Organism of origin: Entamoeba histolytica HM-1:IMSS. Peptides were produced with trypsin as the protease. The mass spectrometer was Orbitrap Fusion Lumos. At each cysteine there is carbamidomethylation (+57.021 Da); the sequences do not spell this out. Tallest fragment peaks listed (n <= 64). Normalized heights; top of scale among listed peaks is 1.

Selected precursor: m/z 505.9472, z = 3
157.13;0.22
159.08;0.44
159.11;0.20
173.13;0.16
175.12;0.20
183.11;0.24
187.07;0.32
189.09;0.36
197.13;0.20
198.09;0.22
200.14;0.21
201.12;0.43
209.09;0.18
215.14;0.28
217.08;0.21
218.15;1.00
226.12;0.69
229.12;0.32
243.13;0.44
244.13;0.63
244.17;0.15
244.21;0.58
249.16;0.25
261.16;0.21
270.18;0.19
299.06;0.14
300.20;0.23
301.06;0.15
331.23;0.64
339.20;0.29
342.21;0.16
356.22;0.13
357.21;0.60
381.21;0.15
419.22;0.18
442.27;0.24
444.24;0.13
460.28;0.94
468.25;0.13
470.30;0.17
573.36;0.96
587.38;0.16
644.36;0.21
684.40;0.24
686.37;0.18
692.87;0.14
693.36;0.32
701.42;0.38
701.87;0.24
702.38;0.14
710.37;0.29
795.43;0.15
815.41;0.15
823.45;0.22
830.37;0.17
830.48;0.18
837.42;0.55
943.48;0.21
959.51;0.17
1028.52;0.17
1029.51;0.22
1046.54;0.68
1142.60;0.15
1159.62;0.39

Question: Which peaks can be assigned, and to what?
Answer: 218.15 = y2; 331.23 = y3; 460.28 = y4; 573.36 = y5; 701.42 = y6; 959.51 = y8; 1046.54 = y9; 1159.62 = y10; 644.36 = y11²⁺; 701.87 = y12²⁺; 229.12 = b2; 357.21 = b3; 470.30 = b4; 686.37 = b6; 815.41 = b7; 943.48 = b8; 200.14 = y2-H2O; 442.27 = y4-H2O; 342.21 = y6-H2O²⁺; 1028.52 = y9-H2O; 1029.51 = y9-NH3; 1142.60 = y10-NH3; 692.87 = y12-H2O²⁺; 693.36 = y12-NH3²⁺; 339.20 = b3-H2O; 201.12 = a2; 189.09 = internal-SE-CO; 215.14 = internal-IE-CO; 217.08 = internal-SE; 243.13 = internal-IE; 244.13 = internal-DK; 356.22 = internal-IEL; 444.24 = internal-DKLS

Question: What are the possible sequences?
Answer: IDKLSEEQIELAK
Confidence: confident, 99%
Lower-ranked matches: none found

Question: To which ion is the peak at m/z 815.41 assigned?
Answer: What appears at m/z 815.41 is b7, namely the first 7 residues (IDKLSEE), charge 1+.

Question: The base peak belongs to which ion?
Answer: The peak at m/z 218.15 is assigned to y2, which represents the last 2 residues (AK), charge 1+.